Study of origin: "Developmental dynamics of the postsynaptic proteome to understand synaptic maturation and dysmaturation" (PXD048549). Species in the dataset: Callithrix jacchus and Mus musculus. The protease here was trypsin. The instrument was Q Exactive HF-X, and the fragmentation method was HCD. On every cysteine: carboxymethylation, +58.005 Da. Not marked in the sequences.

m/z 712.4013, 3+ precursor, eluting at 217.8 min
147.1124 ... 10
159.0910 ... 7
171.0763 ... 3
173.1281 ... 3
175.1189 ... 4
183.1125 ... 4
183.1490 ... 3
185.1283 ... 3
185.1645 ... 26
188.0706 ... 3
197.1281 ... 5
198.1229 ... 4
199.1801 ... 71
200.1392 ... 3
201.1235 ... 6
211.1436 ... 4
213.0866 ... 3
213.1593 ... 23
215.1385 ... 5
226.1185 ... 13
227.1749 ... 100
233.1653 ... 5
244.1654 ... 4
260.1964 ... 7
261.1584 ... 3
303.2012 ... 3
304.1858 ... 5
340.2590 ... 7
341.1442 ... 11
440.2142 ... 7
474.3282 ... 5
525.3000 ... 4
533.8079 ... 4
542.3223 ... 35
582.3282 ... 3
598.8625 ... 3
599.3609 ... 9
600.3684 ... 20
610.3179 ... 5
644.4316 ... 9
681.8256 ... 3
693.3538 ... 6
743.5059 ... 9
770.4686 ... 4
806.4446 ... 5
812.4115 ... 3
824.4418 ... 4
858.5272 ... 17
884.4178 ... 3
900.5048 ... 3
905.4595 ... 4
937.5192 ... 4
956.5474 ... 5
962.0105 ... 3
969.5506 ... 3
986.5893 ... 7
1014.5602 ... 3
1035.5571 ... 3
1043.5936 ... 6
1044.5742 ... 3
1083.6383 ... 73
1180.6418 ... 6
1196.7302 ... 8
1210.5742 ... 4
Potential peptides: {"VLISSQDVLHSWAVPSLGVK": "probable"}
Precursor mass error: +1.6 ppm
Matched intensity: 19%
Neutral mass: 2134.182 Da
Order not fixed by the main ion series: V1-L2, I3-L9, A13-V14, P15-L17, G18-V19
Annotated peaks:
147.1124 ... 10 = y1
159.0910 ... 7 = immonium W
171.0763 ... 3 = unknown
173.1281 ... 3 = unknown
175.1189 ... 4 = unknown
183.1125 ... 4 = unknown
183.1490 ... 3 = unknown
185.1283 ... 3 = unknown
185.1645 ... 26 = a2
188.0706 ... 3 = unknown
197.1281 ... 5 = unknown
198.1229 ... 4 = unknown
199.1801 ... 71 = unknown
200.1392 ... 3 = unknown
201.1235 ... 6 = unknown
211.1436 ... 4 = unknown
213.0866 ... 3 = unknown
213.1593 ... 23 = b2
215.1385 ... 5 = unknown
226.1185 ... 13 = unknown
227.1749 ... 100 = unknown
233.1653 ... 5 = unknown
244.1654 ... 4 = unknown
260.1964 ... 7 = unknown
261.1584 ... 3 = unknown
303.2012 ... 3 = y3
304.1858 ... 5 = unknown
340.2590 ... 7 = unknown
341.1442 ... 11 = unknown
440.2142 ... 7 = unknown
474.3282 ... 5 = unknown
525.3000 ... 4 = unknown
533.8079 ... 4 = unknown
542.3223 ... 35 = unknown
582.3282 ... 3 = unknown
598.8625 ... 3 = unknown
599.3609 ... 9 = unknown
600.3684 ... 20 = y6
610.3179 ... 5 = unknown
644.4316 ... 9 = unknown
681.8256 ... 3 = unknown
693.3538 ... 6 = unknown
743.5059 ... 9 = unknown
770.4686 ... 4 = y8
806.4446 ... 5 = unknown
812.4115 ... 3 = unknown
824.4418 ... 4 = b8-18
858.5272 ... 17 = unknown
884.4178 ... 3 = unknown
900.5048 ... 3 = unknown
905.4595 ... 4 = unknown
937.5192 ... 4 = b9-18
956.5474 ... 5 = y9
962.0105 ... 3 = y18^2+
969.5506 ... 3 = unknown
986.5893 ... 7 = unknown
1014.5602 ... 3 = unknown
1035.5571 ... 3 = unknown
1043.5936 ... 6 = y10
1044.5742 ... 3 = unknown
1083.6383 ... 73 = unknown
1180.6418 ... 6 = y11
1196.7302 ... 8 = unknown
1210.5742 ... 4 = unknown
Probably co-isolated: IIIPQDVGLTILK/2 at m/z 711.95, with b2 227.1749, y2 260.1964, b3 340.2590, y4 474.3282, y6 644.4316, y8 858.5272, y9 986.5893, y10 1083.6383